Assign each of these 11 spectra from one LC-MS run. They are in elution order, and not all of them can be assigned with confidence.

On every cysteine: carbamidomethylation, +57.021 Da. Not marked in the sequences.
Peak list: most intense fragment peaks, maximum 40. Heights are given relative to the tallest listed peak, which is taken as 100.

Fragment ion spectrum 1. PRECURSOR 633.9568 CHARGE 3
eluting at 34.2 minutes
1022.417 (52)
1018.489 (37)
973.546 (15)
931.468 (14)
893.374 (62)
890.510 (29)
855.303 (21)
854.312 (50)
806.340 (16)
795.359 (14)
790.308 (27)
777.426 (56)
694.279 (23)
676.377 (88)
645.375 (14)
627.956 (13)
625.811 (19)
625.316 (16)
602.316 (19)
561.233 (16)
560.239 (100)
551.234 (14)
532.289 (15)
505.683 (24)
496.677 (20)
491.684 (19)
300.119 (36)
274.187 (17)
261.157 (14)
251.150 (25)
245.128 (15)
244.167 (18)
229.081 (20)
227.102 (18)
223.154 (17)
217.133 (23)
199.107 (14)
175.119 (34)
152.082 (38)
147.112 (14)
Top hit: [Acetyl]-HNNCM[Oxidation]ASHLTPAVYAR (prob. 0.30)
Precursor neutral mass: 1898.849 Da
Fragment assignments: 175.119 is y1 +R; 676.377 is y6; 777.426 is y7 +T; 890.510 is y8 +L; 505.683 is b8 2+; 795.359 is y14-NH3 2+; 496.677 is b8-H2O 2+; 152.082 is a1; 627.956 is precursor-H2O 3+

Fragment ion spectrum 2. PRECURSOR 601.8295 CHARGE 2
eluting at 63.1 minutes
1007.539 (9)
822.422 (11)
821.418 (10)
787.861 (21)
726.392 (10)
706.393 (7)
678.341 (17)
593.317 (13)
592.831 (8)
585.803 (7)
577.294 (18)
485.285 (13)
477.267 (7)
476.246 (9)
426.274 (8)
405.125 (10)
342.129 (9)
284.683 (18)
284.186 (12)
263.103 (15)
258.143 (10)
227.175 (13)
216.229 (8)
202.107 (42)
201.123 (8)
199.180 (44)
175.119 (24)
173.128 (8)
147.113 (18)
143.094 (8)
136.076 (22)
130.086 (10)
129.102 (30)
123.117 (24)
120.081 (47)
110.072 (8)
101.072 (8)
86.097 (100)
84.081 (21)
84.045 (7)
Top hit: [Acetyl]-LRIWDTTQK (prob. 0.25)
Precursor neutral mass: 1201.644 Da
Fragment assignments: 147.113 is y1 +K; 477.267 is y4 +TTQ; 726.392 is b5; 129.102 is y1-H2O; 130.086 is y1-NH3; 258.143 is y2-NH3; 592.831 is precursor-H2O 2+; 593.317 is precursor-NH3 2+; 84.045 is Q-NH3 immonium; 84.081 is K-NH3 immonium; 86.097 is L/I immonium; 101.072 is Q immonium

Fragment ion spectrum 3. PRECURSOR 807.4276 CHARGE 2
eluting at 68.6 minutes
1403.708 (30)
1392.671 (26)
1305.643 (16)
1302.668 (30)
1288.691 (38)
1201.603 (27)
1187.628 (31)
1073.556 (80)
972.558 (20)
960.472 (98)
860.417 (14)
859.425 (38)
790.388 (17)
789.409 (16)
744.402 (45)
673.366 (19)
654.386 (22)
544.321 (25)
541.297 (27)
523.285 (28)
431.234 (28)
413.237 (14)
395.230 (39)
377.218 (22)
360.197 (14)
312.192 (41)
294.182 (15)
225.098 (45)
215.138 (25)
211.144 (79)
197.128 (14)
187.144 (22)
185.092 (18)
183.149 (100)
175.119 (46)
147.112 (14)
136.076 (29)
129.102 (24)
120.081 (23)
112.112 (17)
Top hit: [Delta:H(2)C(2)]-ALTTQLTDAELAQGR (prob. 0.85)
Monoisotopic mass: 1612.8420 Da
Intensity explained: 71%
Precursor neutral mass: 1612.841 Da
Fragment assignments: 175.119 is y1 +R; 360.197 is y3 +QG; 431.234 is y4 +A; 544.321 is y5 +L; 673.366 is y6 +E; 744.402 is y7 +A; 859.425 is y8 +D; 960.472 is y9 +T; 1073.556 is y10 +L; 1201.603 is y11 +Q; 1302.668 is y12 +T; 1403.708 is y13 +T; 211.144 is b2 +[Delta:H(2)C(2)]-AL; 312.192 is b3 +T; 413.237 is b4 +T; 541.297 is b5 +Q; 654.386 is b6 +L; 294.182 is b3-H2O; 395.230 is b4-H2O; 523.285 is b5-H2O; 183.149 is a2; 187.144 is LT-CO internal; 197.128 is LT-H2O internal; 215.138 is LT internal

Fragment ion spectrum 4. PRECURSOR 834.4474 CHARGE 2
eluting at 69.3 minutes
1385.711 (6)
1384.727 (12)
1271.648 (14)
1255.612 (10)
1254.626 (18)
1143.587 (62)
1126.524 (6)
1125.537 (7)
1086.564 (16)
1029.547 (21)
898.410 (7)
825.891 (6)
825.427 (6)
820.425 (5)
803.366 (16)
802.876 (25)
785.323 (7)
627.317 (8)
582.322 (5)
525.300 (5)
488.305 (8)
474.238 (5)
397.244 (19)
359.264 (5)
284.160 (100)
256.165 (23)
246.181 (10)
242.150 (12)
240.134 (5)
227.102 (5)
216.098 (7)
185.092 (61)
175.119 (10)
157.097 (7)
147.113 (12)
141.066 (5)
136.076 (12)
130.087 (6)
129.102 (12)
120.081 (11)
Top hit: [Delta:H(2)C(2)]-TGVLQGGPESEVEIVK (prob. 0.80)
Precursor neutral mass: 1666.880 Da
Fragment assignments: 147.113 is y1 +K; 246.181 is y2 +V; 359.264 is y3 +I; 488.305 is y4 +E; 1029.547 is y9; 1086.564 is y10 +G; 1143.587 is y11 +G; 1271.648 is y12 +Q; 1384.727 is y13 +L; 185.092 is b2 +[Delta:H(2)C(2)]-TG; 284.160 is b3 +V; 397.244 is b4 +L; 525.300 is b5 +Q; 582.322 is b6 +G; 129.102 is y1-H2O; 130.087 is y1-NH3; 1254.626 is y12-NH3; 627.317 is y12-H2O 2+; 157.097 is a2; 256.165 is a3; 227.102 is PE internal; 242.150 is LQ internal

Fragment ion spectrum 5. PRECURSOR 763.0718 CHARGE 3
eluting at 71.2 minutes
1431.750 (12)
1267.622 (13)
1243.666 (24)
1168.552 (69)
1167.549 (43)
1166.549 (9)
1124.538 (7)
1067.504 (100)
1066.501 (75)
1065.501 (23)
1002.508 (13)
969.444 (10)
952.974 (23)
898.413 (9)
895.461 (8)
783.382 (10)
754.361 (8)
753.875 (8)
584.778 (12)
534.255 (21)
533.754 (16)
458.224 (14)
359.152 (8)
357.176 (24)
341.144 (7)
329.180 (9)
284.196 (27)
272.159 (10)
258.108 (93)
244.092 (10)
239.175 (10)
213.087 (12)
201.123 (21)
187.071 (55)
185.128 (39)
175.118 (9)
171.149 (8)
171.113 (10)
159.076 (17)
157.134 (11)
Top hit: LAVVN[Deamidated]GAMVSTPHYSSGLLIEK (prob. 0.90)
Molecular formula: C102H167N25O32S
Monoisotopic mass: 2286.1930 Da
Intensity explained: 17%
Precursor neutral mass: 2286.194 Da
Fragment assignments: 1243.666 is y11; 1431.750 is y13 +ST; 895.461 is y17 2+; 952.974 is y18 2+ +N[Deamidated]; 1002.508 is y19 2+ +V; 185.128 is b2 +LA; 284.196 is b3 +V; 157.134 is a2

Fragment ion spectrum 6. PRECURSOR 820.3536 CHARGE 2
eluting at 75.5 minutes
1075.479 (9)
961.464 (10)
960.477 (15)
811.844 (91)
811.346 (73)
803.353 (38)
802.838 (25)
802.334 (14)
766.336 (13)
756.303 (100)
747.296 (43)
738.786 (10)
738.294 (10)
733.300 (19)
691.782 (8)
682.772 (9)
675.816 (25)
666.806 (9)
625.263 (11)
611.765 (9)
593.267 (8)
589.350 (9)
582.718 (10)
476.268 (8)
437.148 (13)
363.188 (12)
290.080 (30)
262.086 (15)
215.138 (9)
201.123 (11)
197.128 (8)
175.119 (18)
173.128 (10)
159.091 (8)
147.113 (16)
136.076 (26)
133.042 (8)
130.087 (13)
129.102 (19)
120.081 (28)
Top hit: CEFQDAYVLLSEK and a calcium ion in place of two protons (+37.947 Da), position not fixed by the fragments (prob. 0.90)
Precursor neutral mass: 1638.693 Da
Fragment assignments: 147.113 is y1 +K; 363.188 is y3 +SE; 476.268 is y4 +L; 589.350 is y5 +L; 675.816 is y11 2+; 290.080 is b2 +CE; 437.148 is b3 +F; 129.102 is y1-H2O; 130.087 is y1-NH3; 593.267 is y10-H2O 2+; 666.806 is y11-H2O 2+; 133.042 is a1; 262.086 is a2; 811.346 is precursor-H2O 2+; 811.844 is precursor-NH3 2+; 173.128 is LS-CO internal; 201.123 is LS internal; 120.081 is F immonium; 136.076 is Y immonium

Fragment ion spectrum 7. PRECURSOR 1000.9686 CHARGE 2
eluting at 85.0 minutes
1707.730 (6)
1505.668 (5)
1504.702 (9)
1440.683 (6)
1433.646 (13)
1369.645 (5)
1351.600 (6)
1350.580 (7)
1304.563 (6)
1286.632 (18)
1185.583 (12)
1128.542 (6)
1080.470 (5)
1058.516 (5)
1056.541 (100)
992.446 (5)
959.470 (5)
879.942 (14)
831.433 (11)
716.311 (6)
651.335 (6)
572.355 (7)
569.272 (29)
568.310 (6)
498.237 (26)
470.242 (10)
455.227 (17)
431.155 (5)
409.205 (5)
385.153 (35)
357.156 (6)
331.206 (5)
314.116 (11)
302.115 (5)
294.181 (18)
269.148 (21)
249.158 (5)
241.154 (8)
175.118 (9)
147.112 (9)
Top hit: [Delta:H(2)C(2)]-IEWLESHQDADIEDFK (prob. 0.85)
Monoisotopic mass: 1999.9163 Da
Intensity explained: 24%
Precursor neutral mass: 1999.923 Da
Fragment assignments: 147.112 is y1 +K; 294.181 is y2 +F; 409.205 is y3 +D; 651.335 is y5 +IE; 1080.470 is y9; 1304.563 is y11 +SH; 269.148 is b2 +[Delta:H(2)C(2)]-IE; 455.227 is b3 +W; 568.310 is b4 +L; 1350.580 is b11; 1707.730 is b14 +IED; 241.154 is a2; 992.446 is precursor-NH3 2+

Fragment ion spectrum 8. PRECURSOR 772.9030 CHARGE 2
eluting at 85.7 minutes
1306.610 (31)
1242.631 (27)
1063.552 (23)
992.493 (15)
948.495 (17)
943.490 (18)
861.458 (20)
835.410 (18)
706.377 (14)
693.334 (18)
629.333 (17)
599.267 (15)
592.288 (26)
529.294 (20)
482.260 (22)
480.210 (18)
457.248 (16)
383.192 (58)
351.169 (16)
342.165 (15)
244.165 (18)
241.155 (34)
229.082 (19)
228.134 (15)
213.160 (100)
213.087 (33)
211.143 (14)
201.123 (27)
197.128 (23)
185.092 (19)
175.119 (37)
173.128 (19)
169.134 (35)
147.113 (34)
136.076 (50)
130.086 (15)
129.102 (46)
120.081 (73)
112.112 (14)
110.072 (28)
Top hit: [Delta:H(2)C(2)]-ADIGVAMGIVGSDVSK (prob. 0.40)
Precursor neutral mass: 1543.791 Da
Fragment assignments: 147.113 is y1 +K; 592.288 is y6; 861.458 is y9 +GIV; 992.493 is y10 +M; 1063.552 is y11 +A; 213.087 is b2 +[Delta:H(2)C(2)]-AD; 383.192 is b4 +IG; 482.260 is b5 +V; 129.102 is y1-H2O; 130.086 is y1-NH3; 185.092 is a2; 228.134 is GVA internal

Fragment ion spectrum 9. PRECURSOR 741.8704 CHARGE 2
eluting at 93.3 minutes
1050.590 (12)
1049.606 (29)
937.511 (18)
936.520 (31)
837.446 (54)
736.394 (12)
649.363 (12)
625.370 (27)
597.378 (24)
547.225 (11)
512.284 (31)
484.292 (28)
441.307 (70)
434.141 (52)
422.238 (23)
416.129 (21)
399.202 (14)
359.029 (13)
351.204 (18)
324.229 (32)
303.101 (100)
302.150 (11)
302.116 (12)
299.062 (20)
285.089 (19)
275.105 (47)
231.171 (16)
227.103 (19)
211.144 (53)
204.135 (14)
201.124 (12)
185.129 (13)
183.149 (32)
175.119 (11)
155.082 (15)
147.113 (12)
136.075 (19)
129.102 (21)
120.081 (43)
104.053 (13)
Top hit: [Acetyl]-EMMLVTSGAVAFGK (prob. 0.85)
Molecular formula: C65H107N15O20S2
Monoisotopic mass: 1481.7258 Da
Intensity explained: 53%
Precursor neutral mass: 1481.726 Da
Fragment assignments: 147.113 is y1 +K; 204.135 is y2 +G; 351.204 is y3 +F; 422.238 is y4 +A; 649.363 is y7 +GAV; 736.394 is y8 +S; 837.446 is y9 +T; 936.520 is y10 +V; 1049.606 is y11 +L; 303.101 is b2 +[Acetyl]-EM; 434.141 is b3 +M; 547.225 is b4 +L; 129.102 is y1-H2O; 285.089 is b2-H2O; 416.129 is b3-H2O; 275.105 is a2; 201.124 is VT internal; 104.053 is M immonium; 120.081 is F immonium

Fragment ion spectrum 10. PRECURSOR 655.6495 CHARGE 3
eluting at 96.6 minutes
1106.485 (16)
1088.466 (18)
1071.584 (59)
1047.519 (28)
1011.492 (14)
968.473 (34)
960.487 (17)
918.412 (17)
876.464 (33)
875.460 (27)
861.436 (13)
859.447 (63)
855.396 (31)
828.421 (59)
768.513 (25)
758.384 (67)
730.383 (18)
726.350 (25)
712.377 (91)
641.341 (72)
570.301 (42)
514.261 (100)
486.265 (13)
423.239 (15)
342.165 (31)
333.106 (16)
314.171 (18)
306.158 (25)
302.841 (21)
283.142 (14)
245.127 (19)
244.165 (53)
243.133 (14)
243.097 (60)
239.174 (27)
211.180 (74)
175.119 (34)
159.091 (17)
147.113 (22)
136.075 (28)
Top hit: [Acetyl]-DRTVPFCSTFAAFFTR (prob. 0.65)
Precursor neutral mass: 1963.927 Da
Fragment assignments: 175.119 is y1 +R; 423.239 is y3 +FT; 570.301 is y4 +F; 641.341 is y5 +A; 712.377 is y6 +A; 859.447 is y7 +F; 960.487 is y8 +T; 1047.519 is y9 +S; 726.350 is y12 2+ +PFC; 514.261 is b4; 306.158 is b5 2+ +P; 758.384 is b6 +F; 918.412 is b7 +C; 1106.485 is b9 +ST; 1088.466 is b9-H2O; 486.265 is a4; 730.383 is a6; 245.127 is PF internal

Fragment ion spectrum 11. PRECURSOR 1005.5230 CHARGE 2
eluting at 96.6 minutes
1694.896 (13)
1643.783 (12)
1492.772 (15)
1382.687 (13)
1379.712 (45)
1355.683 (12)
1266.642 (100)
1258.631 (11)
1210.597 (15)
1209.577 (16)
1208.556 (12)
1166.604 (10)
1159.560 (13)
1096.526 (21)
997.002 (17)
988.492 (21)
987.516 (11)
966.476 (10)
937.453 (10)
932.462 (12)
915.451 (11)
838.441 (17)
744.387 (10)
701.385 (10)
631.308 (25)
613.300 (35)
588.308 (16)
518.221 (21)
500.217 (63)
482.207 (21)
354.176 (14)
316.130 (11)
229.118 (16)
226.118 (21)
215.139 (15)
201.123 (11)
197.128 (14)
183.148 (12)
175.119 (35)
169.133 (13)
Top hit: [Acetyl]-ICTTLIGLEEHLNALDR (prob. 0.90)
Molecular formula: C86H144N24O29S
Monoisotopic mass: 2009.0252 Da
Intensity explained: 66%
Precursor neutral mass: 2009.031 Da
Fragment assignments: 175.119 is y1 +R; 588.308 is y5; 701.385 is y6 +L; 838.441 is y7 +H; 1096.526 is y9 +EE; 1266.642 is y11 +GL; 1379.712 is y12 +I; 1492.772 is y13 +L; 1694.896 is y15 +TT; 316.130 is b2 +[Acetyl]-IC; 518.221 is b4 +TT; 631.308 is b5 +L; 744.387 is b6 +I; 500.217 is b4-H2O; 613.300 is b5-H2O; 997.002 is precursor-NH3 2+; 197.128 is TL-H2O internal; 201.123 is LD-CO internal; 215.139 is TL internal; 229.118 is LD internal

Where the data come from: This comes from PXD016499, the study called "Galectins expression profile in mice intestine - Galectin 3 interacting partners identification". The sample was taken from Mus musculus. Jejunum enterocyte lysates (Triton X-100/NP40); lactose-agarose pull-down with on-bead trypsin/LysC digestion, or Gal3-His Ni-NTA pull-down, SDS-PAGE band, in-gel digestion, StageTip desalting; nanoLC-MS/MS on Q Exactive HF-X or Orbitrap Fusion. The sample: strain: C57BL/6; material: jejunum enterocytes. Proteolysis: trypsin. Fragmentation by HCD.